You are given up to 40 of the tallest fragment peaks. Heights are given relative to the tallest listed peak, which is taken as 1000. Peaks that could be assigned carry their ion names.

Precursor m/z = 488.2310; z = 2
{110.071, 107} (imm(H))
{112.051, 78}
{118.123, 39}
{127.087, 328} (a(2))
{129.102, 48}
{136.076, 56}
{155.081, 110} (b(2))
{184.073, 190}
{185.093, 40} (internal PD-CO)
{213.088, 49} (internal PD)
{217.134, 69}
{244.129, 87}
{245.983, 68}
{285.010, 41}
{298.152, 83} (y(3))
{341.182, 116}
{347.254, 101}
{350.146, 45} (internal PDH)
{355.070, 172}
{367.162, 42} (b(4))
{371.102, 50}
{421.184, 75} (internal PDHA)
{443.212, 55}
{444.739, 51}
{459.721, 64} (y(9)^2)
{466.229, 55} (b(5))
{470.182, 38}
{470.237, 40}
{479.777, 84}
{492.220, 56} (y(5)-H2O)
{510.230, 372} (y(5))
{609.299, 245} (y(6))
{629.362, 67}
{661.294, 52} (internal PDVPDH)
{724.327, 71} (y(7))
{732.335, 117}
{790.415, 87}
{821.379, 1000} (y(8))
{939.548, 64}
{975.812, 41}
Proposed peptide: GPPDVPDHAA
Posterior probability: 99%
Alternatives: none in contention
Mods: none; Precursor error: +1.7 ppm; Intensity explained: 61%; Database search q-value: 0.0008; Protein: Inter-alpha-trypsin inhibitor heavy chain H4 (ITIH4, Q14624); Location: 674-683

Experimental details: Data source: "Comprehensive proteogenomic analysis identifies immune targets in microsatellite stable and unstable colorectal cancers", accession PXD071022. Species: Homo sapiens. The sample: material: primary tumor tissue (rectum); clinical group: rectum adenocarcinoma; extract: HLA class I peptides (W6/32 immunoprecipitation). The peptides under study were measured in the absence of a protease digestion step. Spectra were acquired on Orbitrap Ascend.